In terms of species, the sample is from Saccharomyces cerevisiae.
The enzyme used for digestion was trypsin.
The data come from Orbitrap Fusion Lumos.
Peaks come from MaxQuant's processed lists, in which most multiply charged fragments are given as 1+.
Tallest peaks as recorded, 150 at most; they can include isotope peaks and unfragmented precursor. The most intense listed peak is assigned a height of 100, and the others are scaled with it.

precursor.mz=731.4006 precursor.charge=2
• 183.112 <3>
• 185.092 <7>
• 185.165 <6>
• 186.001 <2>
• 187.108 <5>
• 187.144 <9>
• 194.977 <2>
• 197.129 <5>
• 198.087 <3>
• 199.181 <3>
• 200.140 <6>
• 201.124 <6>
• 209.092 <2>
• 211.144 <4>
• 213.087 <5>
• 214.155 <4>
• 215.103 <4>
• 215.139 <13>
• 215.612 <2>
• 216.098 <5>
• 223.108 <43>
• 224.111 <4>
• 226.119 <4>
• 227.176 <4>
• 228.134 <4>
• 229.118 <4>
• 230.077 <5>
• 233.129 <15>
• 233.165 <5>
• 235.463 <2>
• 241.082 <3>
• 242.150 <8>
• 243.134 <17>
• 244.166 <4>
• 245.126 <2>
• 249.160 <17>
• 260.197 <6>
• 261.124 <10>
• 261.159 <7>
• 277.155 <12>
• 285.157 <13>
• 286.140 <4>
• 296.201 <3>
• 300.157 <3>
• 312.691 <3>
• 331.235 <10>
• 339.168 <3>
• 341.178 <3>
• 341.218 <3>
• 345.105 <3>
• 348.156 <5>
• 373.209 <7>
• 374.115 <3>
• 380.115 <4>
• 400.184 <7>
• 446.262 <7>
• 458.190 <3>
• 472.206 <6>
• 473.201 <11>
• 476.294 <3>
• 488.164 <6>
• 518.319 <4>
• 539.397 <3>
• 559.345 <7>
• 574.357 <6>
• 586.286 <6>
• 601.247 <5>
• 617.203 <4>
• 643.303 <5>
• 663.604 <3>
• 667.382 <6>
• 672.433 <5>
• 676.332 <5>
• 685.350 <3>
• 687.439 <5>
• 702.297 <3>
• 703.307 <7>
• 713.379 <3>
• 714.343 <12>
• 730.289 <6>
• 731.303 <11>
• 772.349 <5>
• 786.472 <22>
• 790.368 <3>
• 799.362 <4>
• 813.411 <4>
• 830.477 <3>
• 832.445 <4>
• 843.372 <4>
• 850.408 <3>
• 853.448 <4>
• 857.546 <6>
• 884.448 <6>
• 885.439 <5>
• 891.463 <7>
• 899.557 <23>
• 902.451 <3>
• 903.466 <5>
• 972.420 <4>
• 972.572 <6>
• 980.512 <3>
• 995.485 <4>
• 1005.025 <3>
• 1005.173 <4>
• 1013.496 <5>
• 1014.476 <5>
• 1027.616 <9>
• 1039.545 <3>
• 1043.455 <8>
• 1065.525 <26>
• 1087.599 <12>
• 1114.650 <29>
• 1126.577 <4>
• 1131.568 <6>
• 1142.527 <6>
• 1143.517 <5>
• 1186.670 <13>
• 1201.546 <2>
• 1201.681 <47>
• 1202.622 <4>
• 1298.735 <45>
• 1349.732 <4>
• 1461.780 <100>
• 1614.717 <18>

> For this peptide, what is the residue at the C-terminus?
Lysine (K).

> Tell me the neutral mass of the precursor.
1460.787 Da = 2 × (m/z − 1.00728).

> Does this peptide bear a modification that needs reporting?
No, nothing to report.

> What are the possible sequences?
YPSSQINLLDAIK 99%

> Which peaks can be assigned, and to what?
260.197 y2, 331.235 y3, 446.262 y4, 559.345 y5, 672.433 y6, 786.472 y7, 899.557 y8, 1027.616 y9, 1114.650 y10, 1201.681 y11, 1298.735 y12, 261.124 b2, 348.156 b3, 676.332 b6, 790.368 b7, 903.466 b8, 1131.568 b10, 233.129 a2, 300.157 int(LDA), 341.218 int(INL), 400.184 int(PSSQ)

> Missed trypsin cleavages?
No, none.

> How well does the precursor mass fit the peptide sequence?
We calculate m/z 731.4010, so the error is -0.6 ppm.

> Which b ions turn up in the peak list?
b2, b3, b6, b7, b8 and b10.